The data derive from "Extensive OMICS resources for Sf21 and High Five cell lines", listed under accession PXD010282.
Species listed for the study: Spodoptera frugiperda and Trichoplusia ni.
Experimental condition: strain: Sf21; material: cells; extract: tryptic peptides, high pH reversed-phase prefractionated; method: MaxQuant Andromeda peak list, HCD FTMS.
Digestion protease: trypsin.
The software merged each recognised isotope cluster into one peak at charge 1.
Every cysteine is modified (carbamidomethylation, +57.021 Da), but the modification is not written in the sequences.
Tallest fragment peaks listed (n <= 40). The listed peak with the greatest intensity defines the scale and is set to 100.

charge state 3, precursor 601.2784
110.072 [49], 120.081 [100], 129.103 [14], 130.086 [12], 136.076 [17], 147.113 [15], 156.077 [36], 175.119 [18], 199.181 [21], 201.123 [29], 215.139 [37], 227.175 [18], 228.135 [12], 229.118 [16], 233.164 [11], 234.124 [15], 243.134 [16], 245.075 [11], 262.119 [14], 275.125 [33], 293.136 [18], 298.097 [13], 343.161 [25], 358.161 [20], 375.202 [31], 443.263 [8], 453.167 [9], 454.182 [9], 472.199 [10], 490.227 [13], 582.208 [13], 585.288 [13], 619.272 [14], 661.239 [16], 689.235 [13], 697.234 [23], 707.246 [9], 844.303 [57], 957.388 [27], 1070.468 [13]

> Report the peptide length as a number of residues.
Peptide length = 14 residues.

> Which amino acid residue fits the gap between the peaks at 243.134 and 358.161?
The spacing of 115.027 matches aspartate (D), whose residue mass is 115.027.

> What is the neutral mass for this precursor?
1800.813 Da = 3 × (m/z − 1.00728).

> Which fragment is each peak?
156.077 y1 +H; 293.136 y2 +H; 453.167 y3 +C; 582.208 y4 +E; 697.234 y5 +D; 844.303 y6 +F; 957.388 y7 +I; 1070.468 y8 +L; 243.134 b2 +IE; 358.161 b3 +D; 585.288 b5 +IN; 275.125 y2-18; 215.139 a2; 199.181 LI-28 internal; 201.123 DI-28 internal; 227.175 LI internal; 228.135 IN internal; 229.118 DI internal; 234.124 NF-28 internal; 245.075 ED internal; 262.119 NF internal; 298.097 CH internal; 343.161 DIN internal; 375.202 INF internal; 490.227 DINF internal; 110.072 imm H; 120.081 imm F

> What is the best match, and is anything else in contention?
1. IEDINFLIFDECHH (0.99)

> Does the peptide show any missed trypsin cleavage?
Missed cleavages: none.

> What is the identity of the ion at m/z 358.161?
Assignment for m/z 358.161: b3, i.e. the first 3 residues (IED), charge 1+.

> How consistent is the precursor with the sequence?
The error is -0.4 ppm, given a calculated m/z of 601.2786.